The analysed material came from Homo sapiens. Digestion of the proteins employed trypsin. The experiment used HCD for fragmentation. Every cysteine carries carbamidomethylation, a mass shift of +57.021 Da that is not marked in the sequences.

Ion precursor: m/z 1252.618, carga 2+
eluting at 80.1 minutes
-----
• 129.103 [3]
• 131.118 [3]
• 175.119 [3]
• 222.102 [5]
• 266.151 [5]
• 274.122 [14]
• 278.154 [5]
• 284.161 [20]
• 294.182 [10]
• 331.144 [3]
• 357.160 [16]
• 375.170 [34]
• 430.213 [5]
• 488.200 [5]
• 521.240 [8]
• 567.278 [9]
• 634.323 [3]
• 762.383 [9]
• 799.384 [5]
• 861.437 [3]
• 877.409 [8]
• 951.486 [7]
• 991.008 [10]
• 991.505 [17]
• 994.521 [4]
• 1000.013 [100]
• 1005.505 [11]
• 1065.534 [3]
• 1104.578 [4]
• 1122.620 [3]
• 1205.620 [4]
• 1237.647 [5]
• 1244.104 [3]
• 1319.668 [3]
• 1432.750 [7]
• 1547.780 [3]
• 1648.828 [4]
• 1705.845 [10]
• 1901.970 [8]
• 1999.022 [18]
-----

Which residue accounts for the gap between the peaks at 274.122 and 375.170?
The observed gap, 101.048, agrees with the residue mass of threonine (T), 101.048.

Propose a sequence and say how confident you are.
LCTMPPVGTDLNTVKDQLNEMK
Conf.: near certain

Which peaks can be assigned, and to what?
1000.013  y18²⁺
375.170  b3
1999.022  y18
991.505  y18-NH3²⁺
357.160  b3-H2O
274.122  b2
1005.505  y8
991.008  y18-H2O²⁺
294.182  internal PPV
1705.845  y15
567.278  internal PPVGTD
762.383  y6
521.240  y4
1901.970  y17
877.409  y7
951.486  y17²⁺
1432.750  y12
488.200  b4-H2O
278.154  y2
799.384  b7
1205.620  y10
1104.578  y9
1648.828  y14
634.323  y5
1065.534  y19²⁺
129.103  y1-H2O
1319.668  y11
1547.780  y13
1244.104  p-NH3²⁺

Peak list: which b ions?
b2, b3 and b7.

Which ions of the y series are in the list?
y2, y4, y5, y6, y7, y8, y9, y10, y11, y12, y13, y14, y15, y17, y18 and y19.